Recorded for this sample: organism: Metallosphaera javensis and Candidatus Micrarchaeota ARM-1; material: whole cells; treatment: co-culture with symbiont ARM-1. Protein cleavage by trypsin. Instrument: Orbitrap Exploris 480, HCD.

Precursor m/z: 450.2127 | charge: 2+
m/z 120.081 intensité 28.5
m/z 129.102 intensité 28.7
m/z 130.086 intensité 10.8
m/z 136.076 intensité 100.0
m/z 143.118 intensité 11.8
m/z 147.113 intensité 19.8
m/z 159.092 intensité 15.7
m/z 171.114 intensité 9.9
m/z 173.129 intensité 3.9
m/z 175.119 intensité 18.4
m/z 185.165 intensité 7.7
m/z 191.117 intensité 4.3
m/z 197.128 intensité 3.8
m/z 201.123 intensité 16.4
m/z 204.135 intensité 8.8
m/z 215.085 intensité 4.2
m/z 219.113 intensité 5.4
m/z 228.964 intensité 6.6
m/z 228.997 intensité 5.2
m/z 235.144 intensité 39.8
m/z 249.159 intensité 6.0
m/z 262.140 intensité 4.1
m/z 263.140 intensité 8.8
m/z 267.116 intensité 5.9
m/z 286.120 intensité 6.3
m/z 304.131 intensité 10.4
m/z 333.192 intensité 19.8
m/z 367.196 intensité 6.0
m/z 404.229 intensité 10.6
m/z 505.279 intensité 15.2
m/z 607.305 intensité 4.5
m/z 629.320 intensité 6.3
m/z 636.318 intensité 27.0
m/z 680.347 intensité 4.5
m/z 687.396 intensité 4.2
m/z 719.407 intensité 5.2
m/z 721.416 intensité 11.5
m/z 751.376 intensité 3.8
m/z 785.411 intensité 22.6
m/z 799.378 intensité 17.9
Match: DLYDM[Oxidation]VK (60%)
Measured neutral mass: 898.411 Da
What each peak is:
m/z 136.076: immonium Y
m/z 129.102: y1-H2O
m/z 147.113: y1
m/z 201.123: a2
m/z 130.086: y1-NH3
m/z 607.305: y5-CH4SO